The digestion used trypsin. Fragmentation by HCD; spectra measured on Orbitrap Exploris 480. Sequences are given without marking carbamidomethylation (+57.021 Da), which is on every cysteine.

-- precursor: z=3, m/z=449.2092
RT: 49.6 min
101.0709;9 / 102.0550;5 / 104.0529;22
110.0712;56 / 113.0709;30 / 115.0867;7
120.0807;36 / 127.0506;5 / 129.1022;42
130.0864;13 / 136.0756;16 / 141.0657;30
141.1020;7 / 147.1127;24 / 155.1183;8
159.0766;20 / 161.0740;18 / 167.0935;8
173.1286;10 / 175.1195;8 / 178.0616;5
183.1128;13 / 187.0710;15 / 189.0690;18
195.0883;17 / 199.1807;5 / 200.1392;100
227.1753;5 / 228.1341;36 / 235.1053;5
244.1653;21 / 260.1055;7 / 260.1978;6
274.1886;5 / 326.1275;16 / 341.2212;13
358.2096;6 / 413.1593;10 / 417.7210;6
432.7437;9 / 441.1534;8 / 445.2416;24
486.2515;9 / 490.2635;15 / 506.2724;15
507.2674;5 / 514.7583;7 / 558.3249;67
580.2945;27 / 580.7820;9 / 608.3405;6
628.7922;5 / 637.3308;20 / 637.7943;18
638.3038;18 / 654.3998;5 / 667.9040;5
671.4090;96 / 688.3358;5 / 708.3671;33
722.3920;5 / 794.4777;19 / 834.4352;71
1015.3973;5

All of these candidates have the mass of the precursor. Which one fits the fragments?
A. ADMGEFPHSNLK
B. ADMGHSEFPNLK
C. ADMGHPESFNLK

Candidate C. How many b and y ions match? 6 for A, 8 for B and 10 for C.

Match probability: 0.90
Fragment assignments:
* 102.0550 = imm(E)
* 104.0529 = imm(M)
* 110.0712 = imm(H)
* 120.0807 = imm(F)
* 129.1022 = y1-H2O
* 130.0864 = y1-NH3
* 147.1127 = y1
* 159.0766 = a2
* 187.0710 = b2
* 260.1978 = y2
* 326.1275 = int. MGH
* 413.1593 = b8 2+
* 417.7210 = y7 2+
* 441.1534 = int. DMGH
* 486.2515 = y8 2+
* 514.7583 = y9 2+
* 608.3405 = y5
* 628.7922 = y11-H2O 2+
* 637.7943 = y11 2+
* 834.4352 = y7
Probably mixed in: GMAFSEVR, 2+, precursor 448.72. Ions: y1 175.1195, b2 189.0690, b3 260.1055, y2 274.1886, y4 490.2635, y5 637.3308, y6 708.3671